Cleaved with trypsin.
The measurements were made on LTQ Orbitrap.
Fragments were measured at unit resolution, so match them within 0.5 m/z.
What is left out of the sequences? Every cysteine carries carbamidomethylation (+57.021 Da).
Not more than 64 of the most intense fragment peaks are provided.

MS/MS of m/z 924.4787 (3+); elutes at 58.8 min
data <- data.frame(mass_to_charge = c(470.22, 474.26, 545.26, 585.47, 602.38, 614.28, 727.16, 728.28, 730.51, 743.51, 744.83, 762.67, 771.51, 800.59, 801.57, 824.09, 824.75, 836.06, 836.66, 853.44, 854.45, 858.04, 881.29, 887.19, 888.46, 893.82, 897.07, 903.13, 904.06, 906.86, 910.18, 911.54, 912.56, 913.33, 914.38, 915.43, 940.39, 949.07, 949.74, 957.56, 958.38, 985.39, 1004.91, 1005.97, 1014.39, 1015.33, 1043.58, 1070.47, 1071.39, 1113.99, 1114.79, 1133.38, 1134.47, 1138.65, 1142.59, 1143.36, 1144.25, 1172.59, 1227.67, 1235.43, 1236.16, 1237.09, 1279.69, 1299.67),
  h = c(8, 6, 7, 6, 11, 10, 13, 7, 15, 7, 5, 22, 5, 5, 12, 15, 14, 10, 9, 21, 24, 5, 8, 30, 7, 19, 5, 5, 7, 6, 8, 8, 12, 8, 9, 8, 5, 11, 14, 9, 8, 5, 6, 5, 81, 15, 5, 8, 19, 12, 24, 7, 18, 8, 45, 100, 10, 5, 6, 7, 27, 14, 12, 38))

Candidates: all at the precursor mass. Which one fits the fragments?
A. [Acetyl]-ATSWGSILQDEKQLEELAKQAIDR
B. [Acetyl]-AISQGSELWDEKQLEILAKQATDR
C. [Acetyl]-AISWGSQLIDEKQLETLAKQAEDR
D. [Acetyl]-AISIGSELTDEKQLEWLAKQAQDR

A, sequence [Acetyl]-ATSWGSILQDEKQLEELAKQAIDR.

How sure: very strong, 99%
What each peak is: b4-H2O = 470.22, y4 = 474.26, b5 = 545.26, y5 = 602.38, b6-H2O = 614.28, y6 = 730.51, y13²⁺ = 771.51, b14²⁺ = 800.59, y7 = 801.57, y14²⁺ = 836.06, y22³⁺ = 853.44, y23³⁺ = 887.19, y15²⁺ = 893.82, y8 = 914.38, y16²⁺ = 957.56, y17²⁺ = 1014.39, y9 = 1043.58, y18²⁺ = 1070.47, y19²⁺ = 1113.99, y20²⁺ = 1142.59, y10 = 1172.59